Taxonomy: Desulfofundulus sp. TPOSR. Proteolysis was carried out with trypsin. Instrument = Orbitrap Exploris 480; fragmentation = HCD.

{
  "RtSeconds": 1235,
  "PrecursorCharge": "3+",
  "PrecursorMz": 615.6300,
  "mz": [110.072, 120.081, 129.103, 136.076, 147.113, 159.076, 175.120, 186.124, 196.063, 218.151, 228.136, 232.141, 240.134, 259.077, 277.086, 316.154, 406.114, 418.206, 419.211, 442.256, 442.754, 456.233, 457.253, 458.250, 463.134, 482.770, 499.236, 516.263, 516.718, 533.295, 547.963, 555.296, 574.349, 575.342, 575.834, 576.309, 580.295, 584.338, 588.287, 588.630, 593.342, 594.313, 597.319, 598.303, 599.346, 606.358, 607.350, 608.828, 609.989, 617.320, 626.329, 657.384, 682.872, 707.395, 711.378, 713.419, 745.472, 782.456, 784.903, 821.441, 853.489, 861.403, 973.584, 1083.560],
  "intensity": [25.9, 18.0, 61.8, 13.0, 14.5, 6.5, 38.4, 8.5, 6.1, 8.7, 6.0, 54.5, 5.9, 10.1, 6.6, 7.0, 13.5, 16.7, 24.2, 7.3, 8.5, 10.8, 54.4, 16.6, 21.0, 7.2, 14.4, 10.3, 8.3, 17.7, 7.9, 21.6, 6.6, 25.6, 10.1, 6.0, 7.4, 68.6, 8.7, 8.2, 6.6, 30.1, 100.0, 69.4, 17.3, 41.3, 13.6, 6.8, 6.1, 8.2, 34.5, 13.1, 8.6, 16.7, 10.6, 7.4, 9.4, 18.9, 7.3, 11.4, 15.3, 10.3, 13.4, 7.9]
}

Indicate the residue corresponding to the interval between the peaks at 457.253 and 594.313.
Spacing 137.060 -> histidine (H), residue mass 137.059.

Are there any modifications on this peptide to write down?
Yes, it carries oxidation on M2 and oxidation on M3.

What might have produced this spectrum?
EM(ox)M(ox)GLGETGSILHPANR (0.99)

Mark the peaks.
110.072 (Imm-H), 175.120 (y1), 228.136 (internal GLG), 259.077 (b2-H2O), 277.086 (b2), 406.114 (b3-H2O), 457.253 (y4), 463.134 (b4-H2O), 482.770 (y9++), 533.295 (y10++), 594.313 (y5), 617.320 (y12-H2O++), 626.329 (y12++), 682.872 (y13++), 707.395 (y6), 711.378 (y14++), 784.903 (y15++)

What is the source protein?
ATP synthase (SAMN02745219_02099, A0A1M6HU19, Desulfofundulus thermosubterraneus), residues 76 to 92.

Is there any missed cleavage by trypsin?
There are none.